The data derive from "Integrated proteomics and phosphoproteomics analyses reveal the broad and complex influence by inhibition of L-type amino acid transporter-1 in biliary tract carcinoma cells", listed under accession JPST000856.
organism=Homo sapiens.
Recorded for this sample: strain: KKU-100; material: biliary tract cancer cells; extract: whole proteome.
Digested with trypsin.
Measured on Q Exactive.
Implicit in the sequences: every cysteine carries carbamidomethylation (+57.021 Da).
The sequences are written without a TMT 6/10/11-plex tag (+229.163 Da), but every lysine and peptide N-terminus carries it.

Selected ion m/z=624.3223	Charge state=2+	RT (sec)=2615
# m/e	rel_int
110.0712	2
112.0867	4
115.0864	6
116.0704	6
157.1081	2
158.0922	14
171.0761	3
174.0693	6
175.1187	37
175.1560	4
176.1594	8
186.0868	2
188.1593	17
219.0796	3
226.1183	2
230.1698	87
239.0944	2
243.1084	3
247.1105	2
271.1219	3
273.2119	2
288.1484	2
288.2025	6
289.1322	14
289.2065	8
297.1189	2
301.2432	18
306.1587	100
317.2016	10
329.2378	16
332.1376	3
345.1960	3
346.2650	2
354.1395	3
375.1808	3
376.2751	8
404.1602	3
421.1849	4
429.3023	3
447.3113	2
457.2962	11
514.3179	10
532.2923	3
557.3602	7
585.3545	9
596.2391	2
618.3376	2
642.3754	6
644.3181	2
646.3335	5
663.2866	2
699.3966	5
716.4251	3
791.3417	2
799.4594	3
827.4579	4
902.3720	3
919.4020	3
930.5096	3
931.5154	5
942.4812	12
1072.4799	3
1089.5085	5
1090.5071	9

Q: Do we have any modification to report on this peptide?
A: Yes, specifically deamidation on N8.

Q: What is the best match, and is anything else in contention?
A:
1. VQGAGGQN[+0.9840]MR 0.99

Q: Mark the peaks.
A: y2 = 306.1587, whole tag = 230.1698, y1 = 175.1187, a1 = 301.2432, b1 = 329.2378, y1-NH3 = 158.0922, y2-NH3 = 289.1322, b8 = 942.4812, b2 = 457.2962, b3 = 514.3179, b4 = 585.3545, a4 = 557.3602, b5 = 642.3754, b6 = 699.3966, b7 = 827.4579, y3 = 421.1849, immonium R-NH3 = 112.0867, y3-NH3 = 404.1602, y9 = 919.4020, a7 = 799.4594, y9-NH3 = 902.3720, a2 = 429.3023, int(GGQ) = 243.1084, int(QG) = 186.0868, y1-H2O = 157.1081, y8 = 791.3417, y2-H2O = 288.1484, y6 = 663.2866

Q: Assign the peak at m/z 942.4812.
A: m/z 942.4812 = b8; the first 8 residues (VQGAGGQN), charge 1+.

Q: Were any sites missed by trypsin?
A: There are none.